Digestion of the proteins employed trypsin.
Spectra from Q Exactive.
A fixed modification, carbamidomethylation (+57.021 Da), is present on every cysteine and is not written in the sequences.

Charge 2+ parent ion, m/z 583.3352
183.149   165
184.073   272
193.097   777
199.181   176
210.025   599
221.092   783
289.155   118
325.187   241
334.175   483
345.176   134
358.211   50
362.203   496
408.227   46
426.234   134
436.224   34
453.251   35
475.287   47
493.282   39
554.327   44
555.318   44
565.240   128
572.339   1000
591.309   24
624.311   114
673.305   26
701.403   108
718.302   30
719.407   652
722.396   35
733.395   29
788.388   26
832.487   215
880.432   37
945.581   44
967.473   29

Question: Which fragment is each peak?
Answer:
193.10 → a2+
221.09 → b2+
325.19 → internal-PIN
334.18 → b3+
345.18 → y3-NH3+
358.21 → internal-LFP
362.20 → y3+
426.23 → internal-PINT
475.29 → y4+
554.33 → y5-H2O+
555.32 → y5-NH3+
572.34 → y5+
701.40 → y6-H2O+
719.41 → y6+
832.49 → y7+
945.58 → y8+

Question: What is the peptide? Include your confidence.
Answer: GYLLFPINTK
Match probability: 0.99